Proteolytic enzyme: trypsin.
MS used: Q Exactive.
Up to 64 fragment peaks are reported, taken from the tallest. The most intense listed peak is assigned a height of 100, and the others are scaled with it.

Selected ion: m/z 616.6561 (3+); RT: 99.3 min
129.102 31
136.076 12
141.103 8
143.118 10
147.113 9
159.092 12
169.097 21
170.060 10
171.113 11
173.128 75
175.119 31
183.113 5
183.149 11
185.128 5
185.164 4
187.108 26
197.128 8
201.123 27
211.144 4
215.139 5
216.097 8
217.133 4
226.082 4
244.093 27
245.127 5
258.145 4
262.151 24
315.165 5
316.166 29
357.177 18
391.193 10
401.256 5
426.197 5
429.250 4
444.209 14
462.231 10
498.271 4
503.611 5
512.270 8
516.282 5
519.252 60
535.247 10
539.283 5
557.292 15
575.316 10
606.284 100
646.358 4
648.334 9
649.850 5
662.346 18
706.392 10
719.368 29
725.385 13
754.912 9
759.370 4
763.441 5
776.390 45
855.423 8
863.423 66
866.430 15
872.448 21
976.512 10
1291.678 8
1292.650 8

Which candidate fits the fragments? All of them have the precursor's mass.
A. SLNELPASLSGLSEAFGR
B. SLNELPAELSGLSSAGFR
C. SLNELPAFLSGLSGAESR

Answer: C
The b and y ion matches total 8 for A, 7 for B and 16 for C.

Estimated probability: 99%
Fragment assignments: int PA-CO = 141.103 | int GL-CO = 143.118 | int PA = 169.097 | int GL = 171.113 | a2 = 173.128 | y1 = 175.119 | b2-H2O = 183.113 | int LP-CO = 183.149 | b2 = 201.123 | int LP = 211.144 | int SGA = 216.097 | int NE-H2O = 226.082 | int NE = 244.093 | y2-NH3 = 245.127 | int LSG = 258.145 | y2 = 262.151 | b3 = 315.165 | int PAF = 316.166 | int LNE = 357.177 | y3 = 391.193 | b4-H2O = 426.197 | int LPAF = 429.250 | b4 = 444.209 | y4 = 462.231 | int PAFLS = 516.282 | y5 = 519.252 | b5-H2O = 539.283 | b5 = 557.292 | y6 = 606.284 | y7 = 719.368 | b7 = 725.385 | y8-NH3 = 759.370 | y8 = 776.390 | b8-NH3 = 855.423 | y9 = 863.423 | b8 = 872.448 | y10 = 976.512